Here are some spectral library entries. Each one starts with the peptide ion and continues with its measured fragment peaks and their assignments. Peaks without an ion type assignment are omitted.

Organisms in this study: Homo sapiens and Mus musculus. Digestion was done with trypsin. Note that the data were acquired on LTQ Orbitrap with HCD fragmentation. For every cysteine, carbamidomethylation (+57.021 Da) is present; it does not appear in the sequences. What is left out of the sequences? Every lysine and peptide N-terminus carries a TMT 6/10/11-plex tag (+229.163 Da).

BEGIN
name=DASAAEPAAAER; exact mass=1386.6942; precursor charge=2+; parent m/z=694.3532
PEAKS
112.087 5 = imm R-NH3,
115.086 5 = internal AA-CO,
141.102 9 = internal PA-CO,
143.081 6 = internal AA,
158.092 17 = y1-NH3,
169.097 25 = internal PA,
175.119 81 = y1,
201.087 14 = internal AE,
230.170 35 = whole tag,
240.134 35 = internal PAA,
272.124 7 = internal AAE,
287.134 11 = y2-NH3,
304.161 6 = y2,
311.171 19 = internal PAAA,
345.197 53 = b1,
358.172 11 = y3-NH3,
375.198 6 = y3,
388.239 18 = a2,
416.234 21 = b2,
429.208 5 = y4-NH3,
440.213 14 = internal PAAAE,
446.235 7 = y4,
475.271 10 = a3,
485.255 5 = b3-H2O,
503.266 35 = b3,
546.308 14 = a4,
556.292 8 = b4-H2O,
574.302 65 = b4,
597.298 20 = y6-NH3,
614.324 93 = y6,
617.345 10 = a5,
645.339 69 = b5,
746.387 21 = a6,
774.382 100 = b6,
814.403 11 = y8,
871.433 8 = b7,
885.440 10 = y9,
942.471 12 = b8,
972.472 15 = y10,
1013.507 6 = b9,
1043.509 58 = y11
END
Estimated confidence: secure, 99%

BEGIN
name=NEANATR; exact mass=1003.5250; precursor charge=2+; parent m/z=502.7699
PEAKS
112.087 10 = imm R-NH3,
158.092 28 = y1-NH3,
175.119 100 = y1,
230.170 54 = whole tag,
259.140 12 = y2-NH3,
344.214 13 = b1,
445.261 16 = a2,
473.256 33 = b2,
532.283 16 = y5,
544.293 84 = b3,
658.334 57 = b4,
661.326 11 = y6,
701.379 13 = a5,
729.372 24 = b5
END
Estimated confidence: secure, 99%

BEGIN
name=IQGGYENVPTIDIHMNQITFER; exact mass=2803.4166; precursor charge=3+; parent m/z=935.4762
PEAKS
110.071 36 = imm H,
120.080 8 = imm F,
136.075 37 = imm Y,
171.113 12 = internal PT-CO,
175.118 32 = y1,
181.097 11 = internal PT-H2O,
199.107 12 = internal PT,
230.170 74 = whole tag,
243.108 8 = internal NQ,
251.149 11 = internal IH,
269.107 7 = internal HM,
315.259 16 = a1,
343.254 22 = b1,
366.177 7 = internal DIH,
407.155 7 = internal YEN,
427.218 30 = internal PTID,
451.228 8 = y3,
471.313 24 = b2,
511.207 9 = internal HMNQ,
528.332 11 = b3,
552.277 11 = y4,
557.361 10 = a4,
585.355 62 = b4,
665.359 9 = y5,
720.422 21 = a5,
748.419 42 = b5,
849.464 14 = a6,
877.460 43 = b6,
907.460 28 = y7,
908.462 29 = y7 isotope,
963.511 14 = a7,
991.502 100 = b7,
1038.500 34 = y8,
1062.580 12 = a8,
1063.584 13 = a8 isotope,
1090.571 21 = b8,
1091.574 24 = b8 isotope,
1175.557 15 = y9,
1176.560 20 = y9 isotope,
1288.645 16 = y10,
1403.667 17 = y11
END
Estimated confidence: secure, 99%

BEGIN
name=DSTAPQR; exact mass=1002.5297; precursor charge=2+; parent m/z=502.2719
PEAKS
112.087 19 = imm R-NH3,
157.108 5 = y1-H2O,
158.092 26 = y1-NH3,
169.097 5 = internal AP,
175.119 100 = y1,
198.123 6 = internal PQ-CO,
226.118 29 = internal PQ,
230.170 42 = whole tag,
286.151 8 = y2-NH3,
345.198 14 = b1,
383.203 48 = y3-NH3,
400.230 13 = y3,
404.235 6 = a2,
432.230 11 = b2,
454.240 6 = y4-NH3,
471.267 9 = y4,
505.282 12 = a3,
515.266 12 = b3-H2O,
533.277 45 = b3,
572.315 5 = y5,
576.319 25 = a4,
586.303 10 = b4-H2O,
604.314 75 = b4,
659.346 54 = y6,
801.430 6 = a6,
829.424 5 = b6
END
Estimated confidence: secure, 99%

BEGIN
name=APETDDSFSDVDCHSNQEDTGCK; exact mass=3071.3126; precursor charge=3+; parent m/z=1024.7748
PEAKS
110.071 35 = imm H,
120.081 16 = imm F,
133.043 6 = imm C(cam),
199.107 6 = internal PE-CO,
203.066 4 = internal DS,
225.098 6 = internal HS,
227.102 9 = internal PE,
230.170 100 = whole tag,
235.107 3 = internal SF,
270.101 4 = internal CH-CO,
273.212 30 = a1,
298.096 12 = internal CH,
301.207 41 = b1,
376.275 19 = y1,
385.128 3 = internal CHS,
443.176 5 = internal PETD,
499.306 4 = a3,
527.301 12 = b3,
536.305 8 = y2,
558.203 6 = internal PETDD,
593.326 17 = y3,
628.347 6 = b4,
694.372 26 = y4,
743.375 13 = b5,
809.399 11 = y5,
858.400 30 = b6,
917.437 3 = a7,
927.421 8 = b7-H2O,
938.440 8 = y6,
945.432 15 = b7,
1049.475 5 = y7-NH3,
1064.503 4 = a8,
1065.509 4 = a8 isotope,
1066.500 6 = y7,
1092.498 6 = b8,
1179.530 4 = b9,
1180.538 5 = y8,
1250.546 4 = y9-NH3,
1267.571 7 = y9,
1268.575 8 = y9 isotope,
1294.556 11 = b10,
1295.557 14 = b10 isotope,
1508.648 6 = b12,
1509.649 7 = b12 isotope
END
Estimated confidence: secure, 99%

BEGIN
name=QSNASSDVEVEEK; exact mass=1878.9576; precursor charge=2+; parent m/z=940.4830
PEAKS
229.118 4 = internal VE,
230.170 100 = whole tag,
273.118 3 = internal SNA,
290.097 3 = internal SSD,
330.233 22 = a1,
358.228 39 = b1,
376.275 26 = y1,
417.265 5 = a2,
427.250 3 = b2-H2O,
445.260 14 = b2,
487.307 2 = y2-H2O,
505.318 20 = y2,
531.308 7 = a3,
541.293 2 = b3-H2O,
559.303 22 = b3,
602.345 10 = a4,
616.348 3 = y3-H2O,
630.340 12 = b4,
634.360 13 = y3,
689.376 4 = a5,
699.359 2 = b5-H2O,
717.372 8 = b5,
733.428 10 = y4,
776.407 4 = a6,
804.407 3 = b6,
862.469 5 = y5,
902.409 5 = b7-NH3,
919.430 32 = b7,
961.538 5 = y6,
1018.499 7 = b8,
1019.501 8 = b8 isotope,
1119.543 2 = a9,
1130.519 3 = b9-NH3,
1131.519 3 = b9-NH3 isotope,
1147.540 9 = b9,
1246.609 2 = b10,
1250.629 3 = y9
END
Estimated confidence: secure, 99%